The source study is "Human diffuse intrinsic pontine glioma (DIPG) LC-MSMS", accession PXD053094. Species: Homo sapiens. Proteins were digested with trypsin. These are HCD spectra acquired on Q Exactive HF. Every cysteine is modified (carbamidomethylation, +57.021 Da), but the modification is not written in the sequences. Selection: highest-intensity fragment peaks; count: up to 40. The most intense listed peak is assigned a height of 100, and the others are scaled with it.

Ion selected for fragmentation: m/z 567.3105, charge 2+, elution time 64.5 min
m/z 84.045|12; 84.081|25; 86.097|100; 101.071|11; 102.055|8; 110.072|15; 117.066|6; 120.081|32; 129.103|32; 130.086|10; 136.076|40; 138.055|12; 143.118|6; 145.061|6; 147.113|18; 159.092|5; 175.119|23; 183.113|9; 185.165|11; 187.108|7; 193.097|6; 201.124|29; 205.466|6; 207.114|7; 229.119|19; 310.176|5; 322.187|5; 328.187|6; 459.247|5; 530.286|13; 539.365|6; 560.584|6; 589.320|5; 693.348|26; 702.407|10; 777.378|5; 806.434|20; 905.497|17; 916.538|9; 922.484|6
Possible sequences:
- EVVLYAHFR [99%]
Mods: none | Precursor mass error: +3.1 ppm | Protein: Cytoplasmic tRNA 2-thiolation protein 1 (CTU1, Q7Z7A3) | Location: 220-228 | Precursor neutral mass: 1132.606 Da | Order not shown by the fragments: E1-V2
Interpreted peaks:
m/z 175.119: y1
m/z 322.187: y2
m/z 459.247: y3
m/z 530.286: y4
m/z 693.348: y5
m/z 806.434: y6
m/z 905.497: y7
m/z 229.119: b2
m/z 328.187: b3
m/z 310.176: b3-H2O
m/z 102.055: a1
m/z 201.124: a2
m/z 84.045: immonium E-H2O
m/z 86.097: immonium L/I
m/z 110.072: immonium H
m/z 120.081: immonium F
m/z 136.076: immonium Y